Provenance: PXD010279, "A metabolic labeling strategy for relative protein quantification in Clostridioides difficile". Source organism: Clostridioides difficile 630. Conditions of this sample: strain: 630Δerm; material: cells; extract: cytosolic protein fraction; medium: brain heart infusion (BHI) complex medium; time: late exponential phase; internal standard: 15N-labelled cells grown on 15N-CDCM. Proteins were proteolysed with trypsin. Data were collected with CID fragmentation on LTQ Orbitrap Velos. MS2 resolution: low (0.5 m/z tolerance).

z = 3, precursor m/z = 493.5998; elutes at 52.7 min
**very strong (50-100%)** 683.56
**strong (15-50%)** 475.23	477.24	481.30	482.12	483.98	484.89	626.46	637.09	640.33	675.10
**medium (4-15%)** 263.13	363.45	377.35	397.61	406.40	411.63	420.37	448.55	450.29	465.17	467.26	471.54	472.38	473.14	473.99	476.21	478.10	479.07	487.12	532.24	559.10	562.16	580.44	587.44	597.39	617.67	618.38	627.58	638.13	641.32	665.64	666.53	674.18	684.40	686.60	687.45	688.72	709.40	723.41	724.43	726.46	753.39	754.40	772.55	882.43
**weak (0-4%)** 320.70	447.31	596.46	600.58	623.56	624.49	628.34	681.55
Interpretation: LNKLQELYNSEK
Est. probability: 99%
Other possibilities: none
Mods: none | Molecular formula: C65H107N17O22 | Mass error: -0.1 ppm | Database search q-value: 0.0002 | From protein: Ribosome-binding ATPase YchF (ychF, Q182Z7) | Species: Clostridioides difficile | Order taken from the database: K3-Q5, N9-K12
Peak identities:
683.56,y11^2
626.46,y10^2
640.33,y5
477.24,y4
641.32,y5 13C
753.39,y6
726.46,b6
420.37,b7^2
377.35,y6^2
478.10,y4 13C
882.43,y7
597.39,b5
754.40,y6 13C